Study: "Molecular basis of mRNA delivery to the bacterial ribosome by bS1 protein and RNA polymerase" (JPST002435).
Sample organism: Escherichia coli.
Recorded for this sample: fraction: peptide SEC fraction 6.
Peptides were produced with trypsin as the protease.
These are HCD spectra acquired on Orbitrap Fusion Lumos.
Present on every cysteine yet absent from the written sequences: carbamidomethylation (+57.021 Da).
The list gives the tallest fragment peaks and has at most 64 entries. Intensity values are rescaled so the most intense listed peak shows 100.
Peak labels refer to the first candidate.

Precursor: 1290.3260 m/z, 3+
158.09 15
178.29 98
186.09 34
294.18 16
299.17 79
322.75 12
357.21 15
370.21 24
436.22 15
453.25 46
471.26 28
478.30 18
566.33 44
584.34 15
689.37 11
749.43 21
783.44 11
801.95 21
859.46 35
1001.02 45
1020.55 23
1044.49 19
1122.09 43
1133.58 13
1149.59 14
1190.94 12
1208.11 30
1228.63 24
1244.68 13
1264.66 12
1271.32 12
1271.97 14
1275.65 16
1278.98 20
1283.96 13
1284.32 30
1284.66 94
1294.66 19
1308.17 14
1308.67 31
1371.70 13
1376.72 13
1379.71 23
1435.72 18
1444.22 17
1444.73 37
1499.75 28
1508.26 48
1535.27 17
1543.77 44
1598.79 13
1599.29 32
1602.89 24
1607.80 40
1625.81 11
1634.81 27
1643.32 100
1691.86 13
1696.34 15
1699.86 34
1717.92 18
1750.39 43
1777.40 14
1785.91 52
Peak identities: y2 = 294.18, y4 = 478.30, y6 = 749.43, y9 = 1020.55, y10 = 1149.59, y12 = 1376.72, y14 = 1602.89, y14++ = 801.95, y15 = 1717.92, y15++ = 859.46, y18++ = 1001.02, y20++ = 1122.09, y22++ = 1208.11, y23++ = 1264.66, y24++ = 1308.17, y25++ = 1379.71, y26++ = 1444.22, y27++ = 1508.26, y28++ = 1543.77, y29++ = 1607.80, y30++ = 1643.32, y31++ = 1699.86, y32++ = 1750.39, y33++ = 1785.91, y33+++ = 1190.94, y34+++ = 1228.63, b2 = 186.09, b3 = 299.17, b4 = 370.21, b5 = 471.26, b6 = 584.34, b8 = 783.44, b32++ = 1696.34, y26-NH3++ = 1435.72, y27-NH3++ = 1499.75, y28-NH3++ = 1535.27, y29-H2O++ = 1598.79, y29-NH3++ = 1599.29, y30-NH3++ = 1634.81, y33-NH3++ = 1777.40, b5-H2O = 453.25, b6-H2O = 566.33, b28-H2O++ = 1444.73, a2 = 158.09, precursor-H2O+++ = 1284.32, precursor-NH3+++ = 1284.66, int. ALAT = 357.21, y24++ M+1 = 1308.67
Likeliest peptide: NALATIAQAQEE(me)SLGDNKPADDLLNLEGVDRDLAFK
ID confidence: 0.85
Lower-ranked matches: NALATIAQAQE(me)ESLGDNKPADDLLNLEGVDRDLAFK (0.05)
Positional isomers that this scan does not fully resolve.
Calculated monoisotopic mass: 3867.9490 Da; Precursor error: +1.8 ppm; Cleavages seen: 23 of 35; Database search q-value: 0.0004; Taxon: Escherichia coli; Residues whose order the peaks leave open: N1-A2, G15-D16, N17-K18, P19-D21, N25-L26, G28-D30, R31-D32, L33-A34, F35-K36